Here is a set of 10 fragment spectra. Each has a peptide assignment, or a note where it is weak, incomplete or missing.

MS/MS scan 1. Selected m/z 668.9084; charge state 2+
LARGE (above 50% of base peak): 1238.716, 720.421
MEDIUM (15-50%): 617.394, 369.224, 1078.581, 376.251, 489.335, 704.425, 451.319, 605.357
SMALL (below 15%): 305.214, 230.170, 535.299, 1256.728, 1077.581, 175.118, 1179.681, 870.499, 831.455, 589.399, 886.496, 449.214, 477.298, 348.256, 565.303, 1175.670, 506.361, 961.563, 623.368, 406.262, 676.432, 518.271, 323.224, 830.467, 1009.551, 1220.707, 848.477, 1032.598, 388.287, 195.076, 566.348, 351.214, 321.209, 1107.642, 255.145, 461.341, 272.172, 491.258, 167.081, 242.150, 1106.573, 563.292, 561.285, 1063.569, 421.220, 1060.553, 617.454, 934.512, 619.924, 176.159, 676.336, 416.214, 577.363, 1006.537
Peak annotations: 451.319 = y1; 566.348 = y2; 623.368 = y3; 720.421 = y4; 848.477 = y5; 961.563 = y6; 376.251 = b1; 489.335 = b2; 617.394 = b3; 886.496 = b6; 605.357 = y3-H2O; 830.467 = y5-H2O; 831.455 = y5-NH3; 348.256 = a1; 461.341 = a2; 589.399 = a3; 305.214 = tag ion
Proposed sequence: [+304.2071]-ALQPGDK[+304.2071]
Confidence: 0.99
Molecular formula: C47[13C]14H103N11[15N]4O17
Monoisotopic mass: 1335.8007 Da
Precursor mass error: +1.1 ppm
Protein: 3-alpha-hydroxysteroid dehydrogenase type 1 (Akr1c14, Q91WT7)
Residues the ladder does not order: none

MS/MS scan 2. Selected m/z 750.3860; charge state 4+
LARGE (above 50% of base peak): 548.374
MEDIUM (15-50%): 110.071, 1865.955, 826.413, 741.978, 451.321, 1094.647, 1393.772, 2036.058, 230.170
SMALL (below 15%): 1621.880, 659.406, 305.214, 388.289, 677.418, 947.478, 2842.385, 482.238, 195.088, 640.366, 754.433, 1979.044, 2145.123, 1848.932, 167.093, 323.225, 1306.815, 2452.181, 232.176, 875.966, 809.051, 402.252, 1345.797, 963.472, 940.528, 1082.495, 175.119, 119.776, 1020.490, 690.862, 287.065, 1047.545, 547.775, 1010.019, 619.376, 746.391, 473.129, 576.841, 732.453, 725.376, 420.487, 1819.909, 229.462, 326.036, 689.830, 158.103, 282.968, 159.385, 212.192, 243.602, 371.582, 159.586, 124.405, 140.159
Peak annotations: 451.321 = y1; 548.374 = y2; 677.418 = y3; 826.413 = y4; 963.472 = y5; 482.238 = y5++; 1020.490 = y6; 1094.647 = b4; 640.366 = b6++; 1393.772 = b7; 1621.880 = b9; 875.966 = b10++; 1865.955 = b11; 1979.044 = b12; 2036.058 = b13; 659.406 = y3-H2O; 1848.932 = b11-NH3; 1010.019 = b13-NH3++; 167.093 = GH-CO internal; 195.088 = GH internal; 287.065 = HC[+45.9877] internal; 473.129 = GHC[+45.9877]E internal; 110.071 = H immonium; 305.214 = tag ion
Proposed sequence: [+304.2071]-QK[+304.2071]NN[+0.9840]GQNLDEDLGHC[+45.9877]EPK[+304.2071]
Confidence: 0.80
Alternatives: [+304.2071]-QK[+304.2071]N[+0.9840]NGQNLDEDLGHC[+45.9877]EPK[+304.2071] 0.05
Protein: GrpE protein homolog 1, mitochondrial (Grpel1, Q99LP6)

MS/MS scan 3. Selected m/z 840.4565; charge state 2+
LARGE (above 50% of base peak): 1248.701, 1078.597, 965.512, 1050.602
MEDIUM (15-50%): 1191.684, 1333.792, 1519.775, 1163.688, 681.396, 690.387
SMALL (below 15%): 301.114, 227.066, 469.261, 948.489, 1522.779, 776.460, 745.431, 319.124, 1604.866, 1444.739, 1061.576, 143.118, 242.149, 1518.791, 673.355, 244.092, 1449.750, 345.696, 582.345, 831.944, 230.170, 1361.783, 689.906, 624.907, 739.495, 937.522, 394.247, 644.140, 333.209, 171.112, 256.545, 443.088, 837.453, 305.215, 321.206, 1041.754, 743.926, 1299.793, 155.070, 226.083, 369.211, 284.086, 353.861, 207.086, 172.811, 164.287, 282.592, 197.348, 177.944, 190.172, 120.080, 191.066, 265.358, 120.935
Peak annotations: 191.066 = y2; 319.124 = y3; 690.387 = b3; 837.453 = b4; 965.512 = b5; 1078.597 = b6; 1191.684 = b7; 1248.701 = b8; 1361.783 = b9; 681.396 = b9++; 745.431 = b10++; 1604.866 = b11; 301.114 = y3-H2O; 673.355 = b3-NH3; 948.489 = b5-NH3; 1061.576 = b6-NH3; 937.522 = a5; 1050.602 = a6; 1163.688 = a7; 1333.792 = a9; 831.944 = prec-NH3++; 143.118 = IG-CO internal; 171.112 = IG internal; 242.149 = QL internal; 244.092 = QD internal; 120.080 = F immonium; 305.215 = tag ion
Proposed sequence: [+304.2071]-RNDFQLIGIQDG
Confidence: 0.99
Molecular formula: C67[13C]7H119N19[15N]2O23
Monoisotopic mass: 1678.8963 Da
Precursor mass error: +1.3 ppm
Protein: Eukaryotic translation initiation factor 5A-1 (Eif5a, P63242)
Residues the ladder does not order: R1-D3

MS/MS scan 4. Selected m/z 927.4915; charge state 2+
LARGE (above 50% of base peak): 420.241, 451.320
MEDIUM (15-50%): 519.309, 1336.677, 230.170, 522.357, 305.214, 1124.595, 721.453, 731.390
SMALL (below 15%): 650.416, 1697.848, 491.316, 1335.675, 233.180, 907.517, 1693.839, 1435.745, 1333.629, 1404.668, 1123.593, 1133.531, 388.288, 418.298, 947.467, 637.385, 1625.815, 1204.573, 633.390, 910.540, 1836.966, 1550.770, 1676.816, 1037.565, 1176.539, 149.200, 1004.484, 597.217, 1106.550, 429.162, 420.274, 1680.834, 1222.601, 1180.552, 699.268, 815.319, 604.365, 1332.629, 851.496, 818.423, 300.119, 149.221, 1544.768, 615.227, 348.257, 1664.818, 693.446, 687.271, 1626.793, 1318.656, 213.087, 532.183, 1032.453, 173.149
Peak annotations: 451.320 = y1; 522.357 = y2; 650.416 = y3; 721.453 = y4; 907.517 = y6; 1123.593 = y8; 1335.675 = y10; 420.241 = b1; 519.309 = b2; 731.390 = b4; 818.423 = b5; 947.467 = b6; 1004.484 = b7; 1133.531 = b8; 1204.573 = b9; 1332.629 = b10; 633.390 = y3-NH3; 1318.656 = y10-NH3; 491.316 = a2; 213.087 = PD internal; 300.119 = PDS internal; 429.162 = PDSE internal; 615.227 = PDSEGE internal; 305.214 = tag ion
Proposed sequence: [+304.2071]-DVPDSEGEAQAK[+304.2071]
Confidence: 0.99
Molecular formula: C66[13C]14H130N16[15N]4O29
Monoisotopic mass: 1852.9664 Da
Precursor mass error: +1.1 ppm
Protein: 3-hydroxyacyl-CoA dehydrogenase type-2 (Hsd17b10, A2AFQ2)
Residues the ladder does not order: P3-D4

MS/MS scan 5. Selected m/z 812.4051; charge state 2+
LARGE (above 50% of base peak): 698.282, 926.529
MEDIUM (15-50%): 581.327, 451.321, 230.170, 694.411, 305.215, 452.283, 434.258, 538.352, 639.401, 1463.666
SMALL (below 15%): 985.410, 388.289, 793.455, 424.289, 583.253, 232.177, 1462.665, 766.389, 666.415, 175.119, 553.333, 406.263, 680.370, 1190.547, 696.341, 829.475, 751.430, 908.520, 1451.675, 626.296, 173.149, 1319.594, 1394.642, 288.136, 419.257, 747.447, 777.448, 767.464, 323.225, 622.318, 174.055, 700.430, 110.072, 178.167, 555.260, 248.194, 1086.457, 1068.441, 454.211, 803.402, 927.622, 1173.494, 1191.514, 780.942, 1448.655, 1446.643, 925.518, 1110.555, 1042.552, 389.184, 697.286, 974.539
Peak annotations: 451.321 = y1; 538.352 = y2; 639.401 = y3; 829.475 = y4; 926.529 = y5; 1190.547 = y7; 434.258 = b1; 583.253 = b2; 698.282 = b3; 985.410 = b5; 1086.457 = b6; 1173.494 = b7; 908.520 = y5-H2O; 1068.441 = b6-H2O; 406.263 = a1; 555.260 = a2; 803.402 = prec-H2O++; 288.136 = PW[+3.9949] internal; 389.184 = PW[+3.9949]T internal; 305.215 = tag ion
Proposed sequence: [+304.2071]-EC[+45.9877]DPW[+3.9949]TSK[+304.2071]
Confidence: 0.40
Alternatives: something else 0.60

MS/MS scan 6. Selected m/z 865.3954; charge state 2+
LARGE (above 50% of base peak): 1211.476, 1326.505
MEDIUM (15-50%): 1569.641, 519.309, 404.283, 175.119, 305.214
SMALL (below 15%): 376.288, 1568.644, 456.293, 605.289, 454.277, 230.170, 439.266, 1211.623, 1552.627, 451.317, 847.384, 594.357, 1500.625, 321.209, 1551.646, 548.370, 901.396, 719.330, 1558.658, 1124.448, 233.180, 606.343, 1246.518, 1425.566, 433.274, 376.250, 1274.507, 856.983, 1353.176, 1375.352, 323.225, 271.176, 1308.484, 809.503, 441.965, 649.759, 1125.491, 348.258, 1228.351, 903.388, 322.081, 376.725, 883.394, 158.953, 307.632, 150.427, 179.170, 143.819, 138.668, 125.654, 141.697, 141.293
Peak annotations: 175.119 = y1; 456.293 = y4; 605.289 = y5; 719.330 = y6; 847.384 = y7; 1124.448 = y9; 1211.476 = y10; 1326.505 = y11; 404.283 = b1; 519.309 = b2; 606.343 = b3; 883.394 = b5; 1125.491 = b7; 271.176 = y2-NH3; 439.266 = y4-NH3; 1308.484 = y11-H2O; 1425.566 = b10-NH3; 376.288 = a1; 305.214 = tag ion
Proposed sequence: [+304.2071]-VN[+0.9840]SC[+45.9877]QQNC[+45.9877]PAIR
Confidence: 0.90

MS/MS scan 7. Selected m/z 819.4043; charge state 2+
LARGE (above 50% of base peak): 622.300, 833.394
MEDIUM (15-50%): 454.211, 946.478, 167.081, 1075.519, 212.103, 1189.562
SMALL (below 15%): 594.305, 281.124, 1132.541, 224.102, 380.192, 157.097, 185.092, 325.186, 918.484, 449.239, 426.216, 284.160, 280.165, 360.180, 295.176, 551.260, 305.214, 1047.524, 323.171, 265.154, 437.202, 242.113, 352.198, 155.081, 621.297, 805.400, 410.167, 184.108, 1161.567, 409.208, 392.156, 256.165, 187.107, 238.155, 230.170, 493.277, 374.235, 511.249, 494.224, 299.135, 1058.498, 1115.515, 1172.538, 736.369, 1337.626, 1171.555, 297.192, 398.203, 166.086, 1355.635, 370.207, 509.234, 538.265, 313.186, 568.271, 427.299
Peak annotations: 166.086 = y1; 265.154 = y2; 449.239 = y4; 805.400 = y8; 454.211 = b1; 551.260 = b2; 622.300 = b3; 833.394 = b5; 946.478 = b6; 1075.519 = b7; 1132.541 = b8; 1189.562 = b9; 1058.498 = b7-NH3; 1115.515 = b8-NH3; 1171.555 = b9-H2O; 1172.538 = b9-NH3; 1355.635 = b11-H2O; 426.216 = a1; 594.305 = a3; 918.484 = a6; 1047.524 = a7; 1161.567 = a9; 155.081 = GP internal; 157.097 = PS-CO internal; 167.081 = PS-H2O internal; 184.108 = PN-CO internal; 185.092 = PS internal; 187.107 = SV internal; 212.103 = PN internal; 224.102 = GPS-H2O internal; 242.113 = GPS internal; 284.160 = PSV internal; 299.135 = GGPS internal; 325.186 = PNL internal; 380.192 = PAPN internal; 493.277 = PAPNL internal; 511.249 = PNLEG internal; 568.271 = PNLEGG internal; 305.214 = tag ion
Proposed sequence: [+304.2071]-C[+45.9877]PAPNLEGGPSVF
Confidence: 0.90

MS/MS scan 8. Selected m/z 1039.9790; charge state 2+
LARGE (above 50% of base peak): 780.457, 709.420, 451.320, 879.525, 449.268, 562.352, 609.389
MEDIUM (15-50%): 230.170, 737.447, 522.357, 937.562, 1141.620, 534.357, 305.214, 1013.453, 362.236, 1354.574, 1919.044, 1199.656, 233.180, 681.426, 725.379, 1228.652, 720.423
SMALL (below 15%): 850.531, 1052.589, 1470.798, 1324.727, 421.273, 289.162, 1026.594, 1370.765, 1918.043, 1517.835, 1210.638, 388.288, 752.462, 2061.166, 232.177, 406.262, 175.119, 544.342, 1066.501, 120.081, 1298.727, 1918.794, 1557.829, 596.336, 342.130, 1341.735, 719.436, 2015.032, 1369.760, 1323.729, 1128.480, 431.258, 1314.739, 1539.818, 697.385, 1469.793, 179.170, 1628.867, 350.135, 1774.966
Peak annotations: 175.119 = y1; 289.162 = y2; 1013.453 = y8; 1128.480 = y9; 1354.574 = y11; 406.262 = b1; 596.336 = b2; 725.379 = b3; 1066.501 = b6; 697.385 = a3; 120.081 = F immonium; 305.214 = tag ion
Proposed sequence: [+304.2071]-TW[+3.9949]EPEDVC[+45.9877]SFLENR
Confidence: 0.40
Alternatives: something else 0.60

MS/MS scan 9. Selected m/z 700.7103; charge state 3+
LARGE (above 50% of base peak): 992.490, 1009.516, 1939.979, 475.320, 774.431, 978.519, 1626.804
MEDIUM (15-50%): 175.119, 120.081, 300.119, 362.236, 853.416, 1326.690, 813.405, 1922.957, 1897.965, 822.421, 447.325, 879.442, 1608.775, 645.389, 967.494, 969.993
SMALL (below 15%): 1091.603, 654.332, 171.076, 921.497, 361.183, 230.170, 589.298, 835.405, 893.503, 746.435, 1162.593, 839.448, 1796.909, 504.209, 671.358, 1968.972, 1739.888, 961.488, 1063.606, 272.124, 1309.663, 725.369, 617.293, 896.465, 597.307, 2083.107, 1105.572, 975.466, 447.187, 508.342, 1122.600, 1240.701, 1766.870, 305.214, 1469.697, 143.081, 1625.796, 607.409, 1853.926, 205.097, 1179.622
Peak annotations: 175.119 = y1; 361.183 = y3; 671.358 = y6; 839.448 = y8; 896.465 = y9; 1009.516 = y10; 1122.600 = y11; 1179.622 = y12; 1326.690 = y13; 1625.796 = y16; 813.405 = y16++; 362.236 = b1; 475.320 = b2; 645.389 = b4; 774.431 = b5; 921.497 = b6; 978.519 = b7; 1091.603 = b8; 597.307 = y5-NH3; 654.332 = y6-NH3; 725.369 = y7-NH3; 822.421 = y8-NH3; 879.442 = y9-NH3; 992.490 = y10-NH3; 1105.572 = y11-NH3; 1162.593 = y12-NH3; 1309.663 = y13-NH3; 1608.775 = y16-NH3; 447.325 = a2; 746.435 = a5; 893.503 = a6; 1063.606 = a8; 143.081 = P[+15.9949]G-CO internal; 171.076 = P[+15.9949]G internal; 205.097 = FG internal; 300.119 = P[+15.9949]GE internal; 447.187 = P[+15.9949]GEF internal; 504.209 = P[+15.9949]GEFG internal; 617.293 = P[+15.9949]GEFGL internal; 120.081 = F immonium; 305.214 = tag ion
Proposed sequence: [+304.2071]-GLP[+15.9949]GEFGLP[+15.9949]GPAGPRGER
Confidence: 0.75
Alternatives: something else 0.25

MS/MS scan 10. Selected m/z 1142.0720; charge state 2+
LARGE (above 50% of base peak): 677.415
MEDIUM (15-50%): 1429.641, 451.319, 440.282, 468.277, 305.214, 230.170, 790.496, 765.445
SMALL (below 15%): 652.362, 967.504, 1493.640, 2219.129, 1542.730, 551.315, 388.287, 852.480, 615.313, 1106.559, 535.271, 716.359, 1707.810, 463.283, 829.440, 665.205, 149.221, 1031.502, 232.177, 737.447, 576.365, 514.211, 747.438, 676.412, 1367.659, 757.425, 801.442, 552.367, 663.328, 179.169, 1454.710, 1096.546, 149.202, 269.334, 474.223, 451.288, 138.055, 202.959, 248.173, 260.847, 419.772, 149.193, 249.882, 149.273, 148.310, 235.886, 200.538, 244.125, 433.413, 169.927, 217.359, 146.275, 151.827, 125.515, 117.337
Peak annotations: 451.319 = y1; 677.415 = y3; 790.496 = y4; 1367.659 = y8; 468.277 = b1; 615.313 = b2; 716.359 = b3; 829.440 = b4; 1031.502 = b6; 1493.640 = b9; 1106.559 = y6-NH3; 551.315 = b2-CH4SO; 652.362 = b3-CH4SO; 765.445 = b4-CH4SO; 852.480 = b5-CH4SO; 967.504 = b6-CH4SO; 1096.546 = b7-CH4SO; 1429.641 = b9-CH4SO; 1542.730 = b10-CH4SO; 440.282 = a1; 305.214 = tag ion
Proposed sequence: [+304.2071]-YM[+15.9949]TISDEW[+31.9898]DIPEK[+304.2071]
Confidence: 0.85
Alternatives: something else 0.15
Molecular formula: C89[13C]14H157N17[15N]4O34S
Monoisotopic mass: 2282.1274 Da
Precursor mass error: +0.9 ppm
Protein: Eukaryotic translation initiation factor 3 subunit B (Eif3b, Q8JZQ9)
Residues the ladder does not order: E7-D9, P11-E12

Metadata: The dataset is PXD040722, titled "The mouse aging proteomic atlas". Sample organism: Mus musculus. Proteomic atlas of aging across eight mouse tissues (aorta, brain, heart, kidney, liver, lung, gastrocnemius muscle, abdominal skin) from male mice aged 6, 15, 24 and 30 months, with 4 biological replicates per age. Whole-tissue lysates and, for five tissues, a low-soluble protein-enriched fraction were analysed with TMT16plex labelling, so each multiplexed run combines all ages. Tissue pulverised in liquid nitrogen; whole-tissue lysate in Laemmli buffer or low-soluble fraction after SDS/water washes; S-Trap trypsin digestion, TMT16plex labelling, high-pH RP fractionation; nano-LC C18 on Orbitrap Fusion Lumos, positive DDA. Peptides were generated by digestion with trypsin. The mass spectrometer was Orbitrap Fusion Lumos.